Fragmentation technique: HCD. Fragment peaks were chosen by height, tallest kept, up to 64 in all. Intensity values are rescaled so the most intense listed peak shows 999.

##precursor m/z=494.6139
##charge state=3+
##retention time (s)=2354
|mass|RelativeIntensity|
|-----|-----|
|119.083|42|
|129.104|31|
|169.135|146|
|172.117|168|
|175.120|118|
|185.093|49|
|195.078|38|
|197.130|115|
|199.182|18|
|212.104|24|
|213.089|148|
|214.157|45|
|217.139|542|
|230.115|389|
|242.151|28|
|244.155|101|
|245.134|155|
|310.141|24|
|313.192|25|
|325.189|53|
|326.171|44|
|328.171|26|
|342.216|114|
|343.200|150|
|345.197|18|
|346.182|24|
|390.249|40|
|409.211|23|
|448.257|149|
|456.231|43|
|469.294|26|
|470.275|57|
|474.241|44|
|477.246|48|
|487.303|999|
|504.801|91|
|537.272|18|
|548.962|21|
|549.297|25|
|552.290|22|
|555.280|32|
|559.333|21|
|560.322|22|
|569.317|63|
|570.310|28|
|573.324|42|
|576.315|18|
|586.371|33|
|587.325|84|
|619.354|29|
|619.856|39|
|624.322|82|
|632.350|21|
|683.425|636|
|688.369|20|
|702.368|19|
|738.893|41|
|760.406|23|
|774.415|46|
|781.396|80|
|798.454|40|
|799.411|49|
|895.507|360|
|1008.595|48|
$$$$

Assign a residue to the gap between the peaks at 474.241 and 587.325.
Between the peaks lies a gap of 113.084, matching leucine or isoleucine (L/I), for which the residue mass is 113.084.

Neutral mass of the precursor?
From (m/z − 1.00728) × 3 we get 1480.820 Da.

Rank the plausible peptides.
MLTQLPDPVPSKR
Conf.: near certain

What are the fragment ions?
y(4) = 487.303, y(6) = 683.425, a(2) = 217.139, internal TQ = 230.115, y(8) = 895.507, b(2) = 245.134, internal LTQ = 343.200, y(8)²⁺ = 448.257, internal PD = 213.089, internal PV-CO = 169.135, y(1) = 175.120, internal PV = 197.130, y(6)²⁺ = 342.216, y(4)²⁺ = 244.155, y(9)²⁺ = 504.801, b(5) = 587.325, b(7)-H2O = 781.396, b(5)-H2O = 569.317, y(4)-NH3 = 470.275, internal LTQ-H2O = 325.189, b(7) = 799.411, internal PS = 185.093, y(9) = 1008.595, internal QL-CO = 214.157, b(4) = 474.241, b(4)-H2O = 456.231, y(3) = 390.249, y(7) = 798.454, y(11)²⁺ iso1 = 619.856, y(5) = 586.371, y(11)²⁺ = 619.354, internal QL = 242.151, y(4)-H2O = 469.294, b(3)-H2O = 328.171, internal PSK = 313.192, internal TQ-H2O = 212.104, internal PDP = 310.141, b(3) = 346.182, internal PDPV = 409.211, a(5) = 559.333

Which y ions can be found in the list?
y1, y3, y4, y5, y6, y7, y8, y9 and y11.

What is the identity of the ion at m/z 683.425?
The ion observed at m/z 683.425 is y(6). It represents the last 6 residues (PVPSKR), charge 1+.

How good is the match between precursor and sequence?
The theoretical value, m/z 494.6097, yields a relative error of +8.5 ppm.

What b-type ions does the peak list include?
b2, b3, b4, b5 and b7.